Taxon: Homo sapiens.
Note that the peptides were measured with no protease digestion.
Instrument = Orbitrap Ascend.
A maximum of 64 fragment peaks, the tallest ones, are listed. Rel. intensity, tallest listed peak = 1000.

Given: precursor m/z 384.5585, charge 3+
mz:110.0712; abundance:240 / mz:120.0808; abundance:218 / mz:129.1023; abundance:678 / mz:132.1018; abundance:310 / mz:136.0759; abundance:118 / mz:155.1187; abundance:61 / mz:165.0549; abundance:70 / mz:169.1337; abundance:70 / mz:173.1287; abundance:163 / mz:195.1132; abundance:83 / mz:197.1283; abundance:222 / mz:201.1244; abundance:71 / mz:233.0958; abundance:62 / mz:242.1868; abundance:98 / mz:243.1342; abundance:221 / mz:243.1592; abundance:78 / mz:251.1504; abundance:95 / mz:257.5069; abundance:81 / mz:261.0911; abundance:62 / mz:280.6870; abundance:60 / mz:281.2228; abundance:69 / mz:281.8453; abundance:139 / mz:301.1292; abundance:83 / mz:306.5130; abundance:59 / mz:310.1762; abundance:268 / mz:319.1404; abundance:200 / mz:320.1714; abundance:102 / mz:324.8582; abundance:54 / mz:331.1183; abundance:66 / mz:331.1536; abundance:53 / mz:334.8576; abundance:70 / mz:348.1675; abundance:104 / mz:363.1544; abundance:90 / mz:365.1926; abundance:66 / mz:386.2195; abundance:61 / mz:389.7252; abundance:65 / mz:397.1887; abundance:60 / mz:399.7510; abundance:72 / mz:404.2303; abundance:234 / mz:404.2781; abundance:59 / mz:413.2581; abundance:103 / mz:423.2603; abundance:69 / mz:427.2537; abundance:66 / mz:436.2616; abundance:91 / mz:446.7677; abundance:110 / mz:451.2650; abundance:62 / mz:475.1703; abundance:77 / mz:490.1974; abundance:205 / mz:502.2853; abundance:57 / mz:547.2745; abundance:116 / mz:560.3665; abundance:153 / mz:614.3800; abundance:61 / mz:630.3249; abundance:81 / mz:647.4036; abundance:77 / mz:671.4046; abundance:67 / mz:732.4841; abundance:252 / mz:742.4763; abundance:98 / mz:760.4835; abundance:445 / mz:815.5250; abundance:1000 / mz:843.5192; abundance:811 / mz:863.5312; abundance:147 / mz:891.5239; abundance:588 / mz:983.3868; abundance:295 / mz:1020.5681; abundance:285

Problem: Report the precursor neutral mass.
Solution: Neutral mass: 1150.654 Da; formula: (m/z − 1.00728) × 3.

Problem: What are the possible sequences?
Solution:
#1 RKFKSLMEL | 99%

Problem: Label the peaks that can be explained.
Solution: 132.1018 y1, 560.3665 b4, 280.6870 b4++, 647.4036 b5, 760.4835 b6, 891.5239 b7, 1020.5681 b8, 243.1342 y2-H2O, 742.4763 b6-H2O, 404.2781 a3, 732.4841 a6, 863.5312 a7, 120.0808 Imm-F

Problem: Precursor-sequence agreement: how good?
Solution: The computed m/z is 384.5584; the error is therefore +0.4 ppm.

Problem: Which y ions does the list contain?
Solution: y1.